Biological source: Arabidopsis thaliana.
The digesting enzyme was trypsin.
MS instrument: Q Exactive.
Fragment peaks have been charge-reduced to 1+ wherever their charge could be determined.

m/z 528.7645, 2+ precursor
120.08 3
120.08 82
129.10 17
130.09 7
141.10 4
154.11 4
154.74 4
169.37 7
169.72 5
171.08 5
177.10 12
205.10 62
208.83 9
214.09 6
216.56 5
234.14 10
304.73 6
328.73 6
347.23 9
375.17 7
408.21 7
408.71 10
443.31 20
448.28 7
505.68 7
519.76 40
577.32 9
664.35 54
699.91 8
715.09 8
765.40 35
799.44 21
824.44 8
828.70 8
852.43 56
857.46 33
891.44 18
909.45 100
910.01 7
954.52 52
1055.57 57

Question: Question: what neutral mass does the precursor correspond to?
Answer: That works out to 1055.514 Da: (m/z − 1.00728) × 2.

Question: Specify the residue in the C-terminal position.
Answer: K, that is, lysine.

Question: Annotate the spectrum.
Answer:
y2: 234.14
y3: 347.23
y4: 448.28
y5: 577.32
y6: 664.35
y7: 765.40
y8: 852.43
y9: 909.45
b2: 205.10
y1-18: 129.10
y1-17: 130.09
y9-18: 891.44
b4-18: 375.17
a2: 177.10
p-18^2: 519.76
Imm-F: 120.08

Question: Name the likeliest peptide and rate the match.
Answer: FGSTSETLSK, firm, 99%